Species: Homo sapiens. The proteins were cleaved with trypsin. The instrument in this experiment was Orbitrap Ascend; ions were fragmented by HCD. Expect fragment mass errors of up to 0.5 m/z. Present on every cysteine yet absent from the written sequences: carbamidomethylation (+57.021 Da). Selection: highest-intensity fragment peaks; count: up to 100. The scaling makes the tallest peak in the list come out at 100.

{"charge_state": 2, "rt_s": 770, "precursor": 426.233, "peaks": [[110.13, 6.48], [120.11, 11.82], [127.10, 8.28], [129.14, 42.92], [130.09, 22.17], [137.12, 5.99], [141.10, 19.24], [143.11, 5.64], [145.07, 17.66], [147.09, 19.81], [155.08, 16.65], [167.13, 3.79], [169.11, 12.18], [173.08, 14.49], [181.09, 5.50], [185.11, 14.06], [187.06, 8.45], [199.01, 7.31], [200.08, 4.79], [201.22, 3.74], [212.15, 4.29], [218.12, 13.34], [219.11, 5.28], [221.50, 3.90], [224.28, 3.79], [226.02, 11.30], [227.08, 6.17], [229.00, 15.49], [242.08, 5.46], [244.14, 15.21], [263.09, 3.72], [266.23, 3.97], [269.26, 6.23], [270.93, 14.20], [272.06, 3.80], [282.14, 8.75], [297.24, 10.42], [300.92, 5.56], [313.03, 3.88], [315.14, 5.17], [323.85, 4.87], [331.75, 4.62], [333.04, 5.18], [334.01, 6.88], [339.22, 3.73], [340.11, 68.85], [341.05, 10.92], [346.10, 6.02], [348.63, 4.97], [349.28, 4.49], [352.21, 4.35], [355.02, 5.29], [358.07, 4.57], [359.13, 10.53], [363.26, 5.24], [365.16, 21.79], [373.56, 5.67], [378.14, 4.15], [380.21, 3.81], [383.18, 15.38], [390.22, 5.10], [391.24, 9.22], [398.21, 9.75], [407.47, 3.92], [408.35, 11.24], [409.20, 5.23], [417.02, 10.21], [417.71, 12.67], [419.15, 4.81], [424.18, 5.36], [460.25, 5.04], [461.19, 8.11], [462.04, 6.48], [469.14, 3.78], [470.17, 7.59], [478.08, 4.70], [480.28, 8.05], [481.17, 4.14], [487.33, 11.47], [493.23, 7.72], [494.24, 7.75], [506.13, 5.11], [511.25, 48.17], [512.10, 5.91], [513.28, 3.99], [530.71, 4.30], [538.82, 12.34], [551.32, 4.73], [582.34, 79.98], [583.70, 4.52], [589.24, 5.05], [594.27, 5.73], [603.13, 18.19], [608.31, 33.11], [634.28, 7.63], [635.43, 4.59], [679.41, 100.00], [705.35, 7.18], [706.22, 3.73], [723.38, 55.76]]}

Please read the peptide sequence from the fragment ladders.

For precursor m/z 426.233 and charge 2+: neutral mass 850.451 Da.

The y-ion series, read from the C-terminus, with a start of 19.018 (water plus a proton):
y(n) 185.11: +166.09 = an unresolved gap
y(n) 282.14: +97.03 = P
y(n) 383.18: +101.04 = T
y(n) 511.25: +128.07 = K/Q
y(n) 582.34: +71.09 = A
y(n) 679.41: +97.07 = P
Delta (MH+ - last y): 172.05 = a gap (could be A + T, or D + G, in either order)

b series (read from the N-terminus; start 1.007, a proton):
b2 173.08: +172.07 = a gap (could be A + T, or D + G, in either order)
b(n) 469.14: +296.06 = an unresolved gap
Delta (MH+ - H2O - last b): 364.31 = an unresolved gap

These singly charged ions give only part of the sequence: [gap 172.07]PA(K/Q)TP[gap 166.09].

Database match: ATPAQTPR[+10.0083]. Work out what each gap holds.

AT weighs 172.085, for the gap of 172.07.
R[+10.0083] weighs 166.109, for the gap of 166.09.
Peptide mass: 850.454 Da (calculated).

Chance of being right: 99%
Marked peaks:
145.07  a2
155.08  b2-H2O
167.13  y1-H2O
173.08  b2
185.11  y1
282.14  y2
340.11  y6²⁺
365.16  y3-H2O
383.18  y3
469.14  b5
493.23  y4-H2O
494.24  y4-NH3
511.25  y4
512.10  y4 M+1
582.34  y5
679.41  y6